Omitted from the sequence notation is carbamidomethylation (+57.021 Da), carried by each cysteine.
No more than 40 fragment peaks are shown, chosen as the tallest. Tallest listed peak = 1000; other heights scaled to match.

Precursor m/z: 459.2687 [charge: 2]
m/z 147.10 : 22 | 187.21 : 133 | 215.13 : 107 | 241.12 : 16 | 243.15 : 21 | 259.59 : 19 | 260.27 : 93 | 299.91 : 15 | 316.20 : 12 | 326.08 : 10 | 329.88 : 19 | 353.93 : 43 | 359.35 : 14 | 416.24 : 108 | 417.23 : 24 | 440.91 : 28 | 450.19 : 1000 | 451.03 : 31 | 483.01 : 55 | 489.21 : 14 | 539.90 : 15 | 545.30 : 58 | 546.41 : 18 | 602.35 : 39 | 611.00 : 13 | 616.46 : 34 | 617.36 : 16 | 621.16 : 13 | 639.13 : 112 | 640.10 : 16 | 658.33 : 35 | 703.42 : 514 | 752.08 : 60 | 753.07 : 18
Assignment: TLTLDGAVK - 0.95
Chemical formula: C40H72N10O14 | Explained intensity: 66% | Protein's organism: Oryza sativa | Observed mass: 916.523 Da
Identified fragments:
ion	m/z
y1	147.10
a2	187.21
b2	215.13
p-H2O++	450.19
y6	602.35
y7	703.42

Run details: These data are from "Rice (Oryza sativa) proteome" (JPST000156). The sample material stems from Oryza sativa. Peptides were generated by digestion with trypsin. Data acquired on LTQ Orbitrap. Expect fragment mass errors of up to 0.5 m/z.